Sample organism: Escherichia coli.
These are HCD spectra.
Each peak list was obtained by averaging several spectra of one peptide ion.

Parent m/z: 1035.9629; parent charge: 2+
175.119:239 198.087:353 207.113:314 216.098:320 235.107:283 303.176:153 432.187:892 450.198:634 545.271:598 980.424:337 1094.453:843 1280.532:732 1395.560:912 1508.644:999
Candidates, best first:
  SFNTIIDWN(deam)SC(cam)TAEQQR 0.85
  SFNTIIDWNSC(cam)TAEQ(deam)QR 0.10
Same sequence; the site is what is uncertain.
Mods: deamidation on N9 and carbamidomethylation on C11; Elemental formula: C87H131N25O32S; Monoisotopic mass: 2069.9113 Da; Cleavages seen: 8 of 16; Taxon: Escherichia coli; Order not shown by the fragments: S1-F2, N3-T4, N9-Q15
Annotation for the first candidate: y1 175.119; internal-NT-H2O 198.087; a2 207.113; internal-NT 216.098; b2 235.107; y2 303.176; b4-H2O 432.187; b4 450.198; b5-H2O 545.271; y9 1094.453; y10 1280.532; y11 1395.560; y12 1508.644